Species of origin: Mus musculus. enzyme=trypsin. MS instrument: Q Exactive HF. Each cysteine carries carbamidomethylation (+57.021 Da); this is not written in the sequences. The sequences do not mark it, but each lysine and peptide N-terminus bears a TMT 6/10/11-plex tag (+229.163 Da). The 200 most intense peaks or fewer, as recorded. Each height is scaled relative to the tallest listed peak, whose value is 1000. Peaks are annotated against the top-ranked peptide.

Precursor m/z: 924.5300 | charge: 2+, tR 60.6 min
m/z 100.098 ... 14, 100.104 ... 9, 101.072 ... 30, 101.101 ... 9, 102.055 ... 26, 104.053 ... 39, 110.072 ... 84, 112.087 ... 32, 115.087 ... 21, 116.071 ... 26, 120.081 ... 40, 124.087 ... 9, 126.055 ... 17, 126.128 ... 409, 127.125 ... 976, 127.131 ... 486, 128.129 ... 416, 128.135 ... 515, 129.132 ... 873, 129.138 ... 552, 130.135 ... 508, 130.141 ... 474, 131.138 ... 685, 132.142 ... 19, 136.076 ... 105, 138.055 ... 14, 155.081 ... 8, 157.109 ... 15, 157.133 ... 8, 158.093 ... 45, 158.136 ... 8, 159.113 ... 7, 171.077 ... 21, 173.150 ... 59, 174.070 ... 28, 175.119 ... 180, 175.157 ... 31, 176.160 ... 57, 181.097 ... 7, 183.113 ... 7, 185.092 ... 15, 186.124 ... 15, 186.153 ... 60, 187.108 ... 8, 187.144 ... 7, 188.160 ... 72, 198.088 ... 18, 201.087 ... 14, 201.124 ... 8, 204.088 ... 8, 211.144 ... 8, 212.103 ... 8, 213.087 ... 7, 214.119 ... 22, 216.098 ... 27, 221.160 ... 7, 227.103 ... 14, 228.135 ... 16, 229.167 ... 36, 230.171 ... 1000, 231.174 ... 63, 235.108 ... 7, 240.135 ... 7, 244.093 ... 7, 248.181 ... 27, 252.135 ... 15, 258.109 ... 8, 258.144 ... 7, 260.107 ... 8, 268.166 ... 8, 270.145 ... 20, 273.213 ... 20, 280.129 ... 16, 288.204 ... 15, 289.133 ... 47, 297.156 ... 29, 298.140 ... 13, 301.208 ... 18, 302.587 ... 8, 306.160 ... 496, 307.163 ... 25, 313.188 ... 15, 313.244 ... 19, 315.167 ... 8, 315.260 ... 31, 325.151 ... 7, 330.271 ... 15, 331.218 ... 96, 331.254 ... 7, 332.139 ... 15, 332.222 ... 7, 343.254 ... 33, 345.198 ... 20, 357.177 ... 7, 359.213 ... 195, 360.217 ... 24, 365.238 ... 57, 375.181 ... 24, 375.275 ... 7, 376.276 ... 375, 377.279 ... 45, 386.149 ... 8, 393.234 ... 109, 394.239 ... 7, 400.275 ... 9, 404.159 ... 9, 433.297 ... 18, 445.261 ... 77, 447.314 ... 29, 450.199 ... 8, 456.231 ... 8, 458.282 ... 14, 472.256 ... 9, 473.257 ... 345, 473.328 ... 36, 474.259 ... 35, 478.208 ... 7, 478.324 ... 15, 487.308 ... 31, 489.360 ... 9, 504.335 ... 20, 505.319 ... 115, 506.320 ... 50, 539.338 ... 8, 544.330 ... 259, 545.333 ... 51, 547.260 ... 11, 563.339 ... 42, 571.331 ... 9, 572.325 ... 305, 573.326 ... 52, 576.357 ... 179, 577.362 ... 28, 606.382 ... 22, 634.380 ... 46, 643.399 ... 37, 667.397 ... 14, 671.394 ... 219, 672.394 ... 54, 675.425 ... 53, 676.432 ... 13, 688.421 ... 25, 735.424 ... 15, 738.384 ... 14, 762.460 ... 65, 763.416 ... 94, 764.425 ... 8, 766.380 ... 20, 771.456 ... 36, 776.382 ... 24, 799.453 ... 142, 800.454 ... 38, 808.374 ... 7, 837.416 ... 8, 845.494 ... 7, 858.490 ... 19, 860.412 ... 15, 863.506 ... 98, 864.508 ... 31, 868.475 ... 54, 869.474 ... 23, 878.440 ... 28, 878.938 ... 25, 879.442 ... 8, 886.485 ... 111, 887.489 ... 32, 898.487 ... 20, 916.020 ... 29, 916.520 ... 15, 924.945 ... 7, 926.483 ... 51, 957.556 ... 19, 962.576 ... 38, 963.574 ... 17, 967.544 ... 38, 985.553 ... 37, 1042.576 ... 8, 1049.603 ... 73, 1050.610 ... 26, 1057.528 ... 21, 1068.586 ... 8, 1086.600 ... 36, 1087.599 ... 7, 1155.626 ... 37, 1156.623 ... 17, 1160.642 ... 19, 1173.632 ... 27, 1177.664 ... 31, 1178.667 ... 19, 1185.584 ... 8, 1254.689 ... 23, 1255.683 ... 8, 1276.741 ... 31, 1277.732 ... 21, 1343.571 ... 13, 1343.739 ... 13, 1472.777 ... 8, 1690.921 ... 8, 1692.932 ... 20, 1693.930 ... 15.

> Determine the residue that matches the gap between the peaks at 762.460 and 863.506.
A gap of 101.046 fits threonine (T), residue mass 101.048.

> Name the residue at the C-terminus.
K, that is, lysine.

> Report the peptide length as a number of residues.
13 amino acid residues.

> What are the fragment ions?
376.276 y1 +K, 505.319 y2 +E, 576.357 y3 +A, 675.425 y4 +V, 762.460 y5 +S, 863.506 y6 +T, 962.576 y7 +V, 1049.603 y8 +S, 1177.664 y9 +Q, 1276.741 y10 +V, 359.213 b1 +E, 473.257 b2 +N, 572.325 b3 +V, 671.394 b4 +V, 799.453 b5 +Q, 886.485 b6 +S, 985.553 b7 +V, 1086.600 b8 +T, 1173.632 b9 +S, 1343.739 b11 +VA, 1472.777 b12 +E, 487.308 y2-18, 845.494 y6-18, 1160.642 y9-17, 456.231 b2-17, 868.475 b6-18, 967.544 b7-18, 1068.586 b8-18, 1155.626 b9-18, 1254.689 b10-18, 331.218 a1, 445.261 a2, 544.330 a3, 643.399 a4, 771.456 a5, 858.490 a6, 957.556 a7, 916.020 parent-17^2, 159.113 internal SV-28, 183.113 internal VT-18, 186.124 internal NV-28, 187.108 internal SV, 198.088 internal QS-18, 201.087 internal AE, 201.124 internal VT, 214.119 internal NV, 216.098 internal QS, 228.135 internal VQ, 240.135 internal SVA-18, 258.144 internal SVA, 297.156 internal VQS-18, 313.188 internal NVV, 315.167 internal VQS, 101.072 Imm-Q, 102.055 Imm-E, 230.171 tag ion, 126.128 tag reporter, 127.125 tag reporter, 127.131 tag reporter, 128.129 tag reporter, 128.135 tag reporter, 129.132 tag reporter, 129.138 tag reporter, 130.135 tag reporter, 130.141 tag reporter, 131.138 tag reporter, 132.142 tag reporter 13C, 231.174 tag ion 13C, 332.222 a1 13C, 360.217 b1 13C, 377.279 y1 13C, 474.259 b2 13C, 506.320 y2 13C, 545.333 a3 13C, 573.326 b3 13C, 577.362 y3 13C, 672.394 b4 13C, 676.432 y4 13C, 800.454 b5 13C, 864.508 y6 13C, 869.474 b6-18 13C, 887.489 b6 13C, 916.520 parent-17^2 13C, 963.574 y7 13C, 1050.610 y8 13C, 1087.599 b8 13C, 1156.623 b9-18 13C, 1178.667 y9 13C, 1255.683 b10-18 13C

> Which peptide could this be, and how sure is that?
ENVVQSVTSVAEK (prob. 0.99)